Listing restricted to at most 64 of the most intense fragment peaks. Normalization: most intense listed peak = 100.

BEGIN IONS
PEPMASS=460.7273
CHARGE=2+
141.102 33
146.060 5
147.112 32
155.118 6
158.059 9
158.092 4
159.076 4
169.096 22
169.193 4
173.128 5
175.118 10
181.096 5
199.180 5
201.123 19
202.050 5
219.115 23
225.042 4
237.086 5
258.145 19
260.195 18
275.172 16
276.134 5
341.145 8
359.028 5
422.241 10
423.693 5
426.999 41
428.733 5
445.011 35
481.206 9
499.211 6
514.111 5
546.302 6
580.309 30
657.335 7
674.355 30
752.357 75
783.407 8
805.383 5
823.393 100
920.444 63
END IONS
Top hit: PAGDGTFQK
ID confidence: 0.99
Calculated monoisotopic mass: 919.4399 Da
Error: +0.1 ppm
Precursor neutral mass: 919.440 Da
Order not fixed by the main ion series: G3-D4, G5-T6
What each peak is: y_8 823.393 | y_7 752.357 | precursor 920.444 | a_2 141.102 | y_1 147.112 | y_5 580.309 | b_2 169.096 | y_2-NH3 258.145 | y_2 275.172 | y_3 422.241 | b_6-H2O 481.206 | b_4 341.145 | b_6 499.211 | y_8-H2O 805.383 | int(FQ) 276.134 | int(GT) 159.076

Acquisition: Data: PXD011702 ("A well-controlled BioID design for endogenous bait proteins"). Species of origin: Homo sapiens. The sample: strain: HCT116; material: cells; treatment: doxorubicin and biotin; dose: doxorubicin 1 µM; biotin 50 µM; time: 24 h; medium: McCoy's 5A with dialyzed FBS; extract: streptavidin enrichment of biotinylated proteins. Proteolysis was carried out with trypsin. Acquisition was done on Q Exactive. Charge deconvolution was applied to those fragments whose charge was readable.